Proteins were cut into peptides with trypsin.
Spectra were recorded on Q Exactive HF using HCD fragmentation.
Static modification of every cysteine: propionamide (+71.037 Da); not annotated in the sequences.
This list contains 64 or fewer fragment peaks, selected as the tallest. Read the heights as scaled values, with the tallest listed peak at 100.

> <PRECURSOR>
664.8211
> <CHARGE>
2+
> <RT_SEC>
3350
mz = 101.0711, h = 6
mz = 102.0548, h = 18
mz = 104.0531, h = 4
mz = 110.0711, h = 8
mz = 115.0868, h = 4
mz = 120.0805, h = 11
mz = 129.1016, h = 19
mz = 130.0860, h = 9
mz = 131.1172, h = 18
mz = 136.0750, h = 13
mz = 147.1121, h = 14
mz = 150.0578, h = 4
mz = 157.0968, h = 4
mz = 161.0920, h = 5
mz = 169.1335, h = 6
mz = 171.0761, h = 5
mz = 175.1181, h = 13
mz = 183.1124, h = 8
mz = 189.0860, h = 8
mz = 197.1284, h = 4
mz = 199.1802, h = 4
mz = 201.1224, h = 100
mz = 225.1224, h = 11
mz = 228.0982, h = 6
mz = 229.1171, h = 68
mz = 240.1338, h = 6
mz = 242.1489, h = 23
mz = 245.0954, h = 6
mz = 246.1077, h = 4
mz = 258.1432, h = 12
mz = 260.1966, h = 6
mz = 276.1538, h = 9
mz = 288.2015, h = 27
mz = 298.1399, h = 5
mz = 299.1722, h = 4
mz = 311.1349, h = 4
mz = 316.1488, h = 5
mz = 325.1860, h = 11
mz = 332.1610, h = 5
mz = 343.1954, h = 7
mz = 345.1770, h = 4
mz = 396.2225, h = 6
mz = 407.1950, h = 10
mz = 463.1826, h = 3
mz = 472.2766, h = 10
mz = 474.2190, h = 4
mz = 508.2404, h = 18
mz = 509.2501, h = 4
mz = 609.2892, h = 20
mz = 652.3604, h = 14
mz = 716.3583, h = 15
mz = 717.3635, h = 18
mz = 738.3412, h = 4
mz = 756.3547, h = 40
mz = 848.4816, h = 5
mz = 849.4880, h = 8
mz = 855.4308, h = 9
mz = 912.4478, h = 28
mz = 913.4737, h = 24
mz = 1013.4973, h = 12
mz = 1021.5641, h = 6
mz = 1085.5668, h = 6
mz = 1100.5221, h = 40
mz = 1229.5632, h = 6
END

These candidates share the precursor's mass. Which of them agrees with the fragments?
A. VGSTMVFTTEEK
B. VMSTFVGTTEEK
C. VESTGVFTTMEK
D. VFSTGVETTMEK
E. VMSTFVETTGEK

C. b and y ion matches: 5 for A, 3 for B, 14 for C, 7 for D and 3 for E.

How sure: near certain
Explained peaks:
- immonium E, 102.0548
- immonium M, 104.0531
- immonium F, 120.0805
- y1-H2O, 129.1016
- y1-NH3, 130.0860
- y1, 147.1121
- internal GV, 157.0968
- internal ST-CO, 161.0920
- internal ST-H2O, 171.0761
- internal ST, 189.0860
- a2, 201.1224
- internal STG-H2O, 228.0982
- b2, 229.1171
- internal STG, 246.1077
- y2-H2O, 258.1432
- y2, 276.1538
- b3-H2O, 298.1399
- b3, 316.1488
- internal STGV, 345.1770
- y3, 407.1950
- internal TTME, 463.1826
- b5, 474.2190
- y4, 508.2404
- y5, 609.2892
- y6-H2O, 738.3412
- y6, 756.3547
- y7, 855.4308
- y8, 912.4478
- y9, 1013.4973
- y10, 1100.5221
- y11, 1229.5632